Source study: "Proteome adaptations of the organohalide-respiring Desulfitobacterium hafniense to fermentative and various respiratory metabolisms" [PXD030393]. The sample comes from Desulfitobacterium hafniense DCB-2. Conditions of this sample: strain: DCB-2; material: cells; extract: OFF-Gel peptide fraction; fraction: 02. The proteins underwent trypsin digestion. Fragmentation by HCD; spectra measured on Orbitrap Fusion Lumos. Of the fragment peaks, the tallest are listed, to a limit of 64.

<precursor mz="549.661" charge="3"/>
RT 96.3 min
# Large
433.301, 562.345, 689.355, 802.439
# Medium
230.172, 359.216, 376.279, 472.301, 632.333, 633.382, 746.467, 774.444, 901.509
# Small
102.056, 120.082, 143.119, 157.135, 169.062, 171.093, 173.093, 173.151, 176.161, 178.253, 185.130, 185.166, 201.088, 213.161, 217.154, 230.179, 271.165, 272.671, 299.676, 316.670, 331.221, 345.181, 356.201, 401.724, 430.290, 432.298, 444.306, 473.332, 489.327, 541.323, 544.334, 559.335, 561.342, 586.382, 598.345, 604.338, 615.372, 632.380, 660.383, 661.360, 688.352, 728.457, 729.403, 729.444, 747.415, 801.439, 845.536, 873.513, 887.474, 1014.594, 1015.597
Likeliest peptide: [TMT6plex]-EIC[Carbamidomethyl]GLVLAEGK[TMT6plex] [0.99]
Modifications: a TMT 6/10/11-plex tag on the N-terminus, carbamidomethylation on C3 and a TMT 6/10/11-plex tag on K11 | Theoretical neutral mass: 1645.9479 Da | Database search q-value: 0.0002 | Taxon: Desulfitobacterium hafniense | Neutral mass: 1645.961 Da
What each peak is: 376.28 y1, 433.30 y2, 217.15 y2²⁺, 562.35 y3, 633.38 y4, 746.47 y5, 845.54 y6, 359.22 b1, 472.30 b2, 632.33 b3, 689.36 b4, 802.44 b5, 901.51 b6, 1014.59 b7, 544.33 y3-H2O, 272.67 y3-H2O²⁺, 615.37 y4-H2O, 728.46 y5-H2O, 729.44 y5-NH3, 331.22 a1, 444.31 a2, 604.34 a3, 661.36 a4, 774.44 a5, 873.51 a6, 157.14 LA-CO internal, 173.09 AE-CO internal, 185.13 LA internal, 185.17 LV-CO internal, 201.09 AE internal, 213.16 LV internal, 102.06 immonium E, 230.17 intact tag, 1015.60 b7 M+1